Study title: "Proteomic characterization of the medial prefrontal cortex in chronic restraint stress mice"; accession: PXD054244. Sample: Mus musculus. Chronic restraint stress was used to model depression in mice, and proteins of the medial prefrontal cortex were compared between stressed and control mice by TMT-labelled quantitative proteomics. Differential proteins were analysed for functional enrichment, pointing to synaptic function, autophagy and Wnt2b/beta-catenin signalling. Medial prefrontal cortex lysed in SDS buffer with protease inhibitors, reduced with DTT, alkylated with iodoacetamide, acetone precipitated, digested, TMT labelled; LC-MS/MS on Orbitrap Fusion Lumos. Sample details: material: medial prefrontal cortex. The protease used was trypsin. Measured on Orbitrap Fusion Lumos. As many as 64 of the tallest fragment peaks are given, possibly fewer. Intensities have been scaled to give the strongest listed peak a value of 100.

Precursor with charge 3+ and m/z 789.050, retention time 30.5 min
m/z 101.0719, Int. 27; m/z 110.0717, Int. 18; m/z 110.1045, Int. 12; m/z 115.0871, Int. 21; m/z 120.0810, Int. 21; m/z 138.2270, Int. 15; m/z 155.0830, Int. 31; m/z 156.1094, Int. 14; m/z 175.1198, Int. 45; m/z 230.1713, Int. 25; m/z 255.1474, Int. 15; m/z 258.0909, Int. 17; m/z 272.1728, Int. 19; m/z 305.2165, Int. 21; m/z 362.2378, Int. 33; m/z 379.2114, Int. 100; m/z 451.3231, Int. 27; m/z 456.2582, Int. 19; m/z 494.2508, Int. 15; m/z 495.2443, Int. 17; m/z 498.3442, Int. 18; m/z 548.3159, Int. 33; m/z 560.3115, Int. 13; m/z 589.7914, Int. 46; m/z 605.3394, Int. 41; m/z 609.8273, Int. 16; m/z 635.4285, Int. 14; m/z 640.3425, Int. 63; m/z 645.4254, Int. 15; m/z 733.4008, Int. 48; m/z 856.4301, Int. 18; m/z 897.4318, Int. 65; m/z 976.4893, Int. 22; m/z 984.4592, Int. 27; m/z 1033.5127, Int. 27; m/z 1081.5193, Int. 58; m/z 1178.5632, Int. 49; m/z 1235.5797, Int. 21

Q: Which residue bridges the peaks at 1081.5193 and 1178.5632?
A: Gap 97.0439: proline (P), residue mass 97.0528.

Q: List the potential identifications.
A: [TMTpro]-GWGQQDGPGPPSPC[Carbamidomethyl]PSPSPR
Assignment confidence: 0.99
Other candidates: -

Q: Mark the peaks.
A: {"897.4318": "y8+", "640.3425": "y6+", "1081.5193": "y10+", "1178.5632": "y11+", "733.4008": "b4+", "589.7914": "y11++", "175.1198": "y1+", "605.3394": "b3+", "362.2378": "b1+", "548.3159": "b2+", "155.0830": "GP internal", "1033.5127": "b7+", "984.4592": "y9+", "101.0719": "imm(Q)", "976.4893": "b6+", "1235.5797": "y12+", "305.2165": "intact tag", "272.1728": "y2+", "456.2582": "y4+", "258.0909": "PC[Carbamidomethyl] internal", "255.1474": "y2-NH3+"}